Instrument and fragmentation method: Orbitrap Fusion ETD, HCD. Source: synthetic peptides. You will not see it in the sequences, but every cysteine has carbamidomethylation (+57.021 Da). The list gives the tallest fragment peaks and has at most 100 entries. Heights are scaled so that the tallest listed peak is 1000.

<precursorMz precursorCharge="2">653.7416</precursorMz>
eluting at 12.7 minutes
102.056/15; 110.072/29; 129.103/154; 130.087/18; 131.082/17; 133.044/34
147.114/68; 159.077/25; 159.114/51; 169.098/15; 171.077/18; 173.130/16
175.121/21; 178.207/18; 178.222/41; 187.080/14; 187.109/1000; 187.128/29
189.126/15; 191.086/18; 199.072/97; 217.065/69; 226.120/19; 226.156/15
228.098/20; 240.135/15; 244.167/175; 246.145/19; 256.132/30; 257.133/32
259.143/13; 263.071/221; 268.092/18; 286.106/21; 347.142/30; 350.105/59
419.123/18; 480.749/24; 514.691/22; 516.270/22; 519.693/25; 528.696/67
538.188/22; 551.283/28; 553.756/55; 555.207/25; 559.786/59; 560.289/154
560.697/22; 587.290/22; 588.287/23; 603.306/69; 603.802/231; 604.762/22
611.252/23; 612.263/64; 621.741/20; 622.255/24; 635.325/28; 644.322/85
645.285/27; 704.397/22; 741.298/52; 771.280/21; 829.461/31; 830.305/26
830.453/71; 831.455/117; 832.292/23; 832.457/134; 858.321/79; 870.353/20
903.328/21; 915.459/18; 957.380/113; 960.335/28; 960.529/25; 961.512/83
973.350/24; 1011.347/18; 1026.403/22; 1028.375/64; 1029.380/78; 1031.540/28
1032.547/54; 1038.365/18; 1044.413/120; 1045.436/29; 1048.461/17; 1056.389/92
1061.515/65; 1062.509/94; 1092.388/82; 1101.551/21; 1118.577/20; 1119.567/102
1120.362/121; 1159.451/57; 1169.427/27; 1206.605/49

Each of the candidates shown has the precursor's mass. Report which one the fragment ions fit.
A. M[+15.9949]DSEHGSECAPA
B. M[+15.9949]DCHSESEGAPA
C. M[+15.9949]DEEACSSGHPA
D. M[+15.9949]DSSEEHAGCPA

Option D, M[+15.9949]DSSEEHAGCPA.

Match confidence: 0.99
Identified fragments: 102.056 is Imm-E, 110.072 is Imm-H, 133.044 is Imm-C(cam), 169.098 is y2-H2O, 187.109 is y2, 199.072 is b2-CH4SO, 263.071 is b2, 286.106 is b3-CH4SO, 347.142 is y3, 350.105 is b3, 419.123 is b4-H2O, 560.697 is b10++, 612.263 is y6, 621.741 is p-CH4SO++, 741.298 is y7, 832.292 is b7, 870.353 is y8, 903.328 is b8, 957.380 is y9, 960.335 is b9, 1026.403 is y10-H2O, 1044.413 is y10, 1056.389 is b10-CH4SO, 1092.388 is a10, 1120.362 is b10, 1159.451 is y11